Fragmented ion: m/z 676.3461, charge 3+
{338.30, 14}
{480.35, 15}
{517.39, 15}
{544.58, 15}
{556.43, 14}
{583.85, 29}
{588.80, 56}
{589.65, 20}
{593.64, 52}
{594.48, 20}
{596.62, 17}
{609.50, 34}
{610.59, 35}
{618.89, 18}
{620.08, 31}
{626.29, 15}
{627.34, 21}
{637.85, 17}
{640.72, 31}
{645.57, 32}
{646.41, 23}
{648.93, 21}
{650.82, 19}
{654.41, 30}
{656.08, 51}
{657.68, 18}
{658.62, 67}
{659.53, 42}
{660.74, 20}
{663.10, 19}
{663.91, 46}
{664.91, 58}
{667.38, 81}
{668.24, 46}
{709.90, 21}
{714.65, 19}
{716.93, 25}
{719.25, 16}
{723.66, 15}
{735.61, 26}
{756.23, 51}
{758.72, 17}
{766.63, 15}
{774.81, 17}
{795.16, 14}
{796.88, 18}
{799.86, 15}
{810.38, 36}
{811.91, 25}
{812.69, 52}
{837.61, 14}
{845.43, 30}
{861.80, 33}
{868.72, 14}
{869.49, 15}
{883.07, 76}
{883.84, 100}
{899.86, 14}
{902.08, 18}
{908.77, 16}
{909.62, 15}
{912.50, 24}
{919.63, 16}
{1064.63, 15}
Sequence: YVPETLMTALADLEAAYR
P(correct): 0.90
Next best: none
Modifications: none | Elemental formula: C91H143N21O29S | Calculated monoisotopic mass: 2026.0081 Da | Precursor mass error: +4.1 ppm | Explained intensity: 15% | Neutral mass: 2026.016 Da | Order not shown by the fragments: Y1-V2, P3-T5, M7-A11, D12-L13, Y17-R18
Interpreted peaks: 883.07 = y16++, 810.38 = b15++, 609.50 = y5+, 845.43 = b16++, 709.90 = b13++, 663.10 = y12++, 719.25 = y13++, 480.35 = y4+, 837.61 = y7+, 338.30 = y2+

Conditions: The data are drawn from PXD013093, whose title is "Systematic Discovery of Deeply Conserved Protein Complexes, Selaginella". Species sampled: Selaginella moellendorffii. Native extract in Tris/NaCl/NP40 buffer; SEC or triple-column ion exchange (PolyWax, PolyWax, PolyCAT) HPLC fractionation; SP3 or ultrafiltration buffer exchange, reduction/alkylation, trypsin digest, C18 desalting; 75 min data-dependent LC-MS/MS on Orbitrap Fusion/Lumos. The sample: run type: fraction series; material: green tissue; extract: native protein extract, size exclusion chromatography; fraction: SEC fraction 23. Proteins were cut into peptides with trypsin. What were the spectra measured on? Orbitrap Fusion Lumos. Fragment m/z values are accurate only to about 0.5.